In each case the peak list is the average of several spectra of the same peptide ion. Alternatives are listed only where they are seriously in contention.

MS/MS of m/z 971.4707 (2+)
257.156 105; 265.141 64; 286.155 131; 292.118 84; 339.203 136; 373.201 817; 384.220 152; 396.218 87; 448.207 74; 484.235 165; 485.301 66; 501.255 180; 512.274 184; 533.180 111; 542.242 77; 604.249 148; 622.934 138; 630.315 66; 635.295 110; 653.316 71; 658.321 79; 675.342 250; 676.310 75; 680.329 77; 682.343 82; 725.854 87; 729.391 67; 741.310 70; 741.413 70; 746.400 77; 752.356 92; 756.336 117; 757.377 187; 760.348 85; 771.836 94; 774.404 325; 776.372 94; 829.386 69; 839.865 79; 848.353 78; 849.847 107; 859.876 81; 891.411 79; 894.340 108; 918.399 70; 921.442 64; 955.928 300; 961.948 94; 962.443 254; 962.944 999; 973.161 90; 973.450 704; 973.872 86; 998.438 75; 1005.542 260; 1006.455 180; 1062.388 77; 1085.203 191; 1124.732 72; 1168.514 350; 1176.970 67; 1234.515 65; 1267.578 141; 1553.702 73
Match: QGVVQYVYNN(+0.98)QFQPEK
Confidence: 90%
Not ruled out: QGVVQYVYNNQ(+0.98)FQPEK (confidence 5%)
Modified residues: deamidation on N10
Molecular formula: C88H128N22O28
Calculated monoisotopic mass: 1940.9268 Da
Bonds covered: 9 of 15
Order taken from the database: Q1-V3, Y8-N9, Q11-F12, P14-K16
Assignments for the first candidate:
- 257.156: a3
- 373.201: y3
- 384.220: b4
- 484.235: y4-NH3
- 501.255: y4
- 512.274: b5
- 630.315: y5-H2O
- 658.321: b6-NH3
- 675.342: b6
- 746.400: a7
- 757.377: b7-NH3
- 774.404: b7
- 776.372: y6
- 829.386: y13++
- 891.411: y7
- 962.443: parent-H2O++
- 962.944: parent-NH3++
- 1168.514: y9
- 1267.578: y10

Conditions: The biological material was derived from Zea mays. Note that fragmentation was by CID.